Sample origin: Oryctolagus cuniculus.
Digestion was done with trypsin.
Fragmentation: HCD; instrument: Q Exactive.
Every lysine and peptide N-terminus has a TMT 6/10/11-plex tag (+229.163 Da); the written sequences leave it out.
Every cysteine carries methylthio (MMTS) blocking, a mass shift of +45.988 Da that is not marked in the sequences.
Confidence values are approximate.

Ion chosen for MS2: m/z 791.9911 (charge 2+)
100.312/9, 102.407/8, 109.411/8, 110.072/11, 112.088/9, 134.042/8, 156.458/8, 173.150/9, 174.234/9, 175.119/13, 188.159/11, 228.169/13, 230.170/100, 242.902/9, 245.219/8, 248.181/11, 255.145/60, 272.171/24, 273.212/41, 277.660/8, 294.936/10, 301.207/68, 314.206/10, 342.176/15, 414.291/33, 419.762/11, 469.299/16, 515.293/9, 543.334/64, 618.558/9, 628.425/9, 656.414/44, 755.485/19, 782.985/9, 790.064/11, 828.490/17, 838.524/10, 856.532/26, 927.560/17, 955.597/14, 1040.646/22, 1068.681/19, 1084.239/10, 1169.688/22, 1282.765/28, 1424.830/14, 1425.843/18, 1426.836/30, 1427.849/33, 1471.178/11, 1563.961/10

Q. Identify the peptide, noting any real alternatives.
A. ALELVTVLVGSPR (0.99)

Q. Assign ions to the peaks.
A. imm(R-NH3) at 112.088 | y1 at 175.119 | cleaved tag at 230.170 | y2-NH3 at 255.145 | y2 at 272.171 | a1 at 273.212 | b1 at 301.207 | int(LVT) at 314.206 | y3-NH3 at 342.176 | b2 at 414.291 | y5 at 515.293 | b3 at 543.334 | a4 at 628.425 | b4 at 656.414 | b5 at 755.485 | precursor-H2O^2+ at 782.985 | y8 at 828.490 | b6-H2O at 838.524 | b6 at 856.532 | y9 at 927.560 | b7 at 955.597 | y10 at 1040.646 | b8 at 1068.681 | y11 at 1169.688 | y12 at 1282.765

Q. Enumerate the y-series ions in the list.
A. y1, y2, y5, y8, y9, y10, y11 and y12.

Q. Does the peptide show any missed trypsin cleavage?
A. There are none.

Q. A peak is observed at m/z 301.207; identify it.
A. Ion: b1. m/z: 301.207. Corresponds to the first residue (A), charge 1+.

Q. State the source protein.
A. Galactokinase (GALK1, G1T8H3), residues 223 to 235.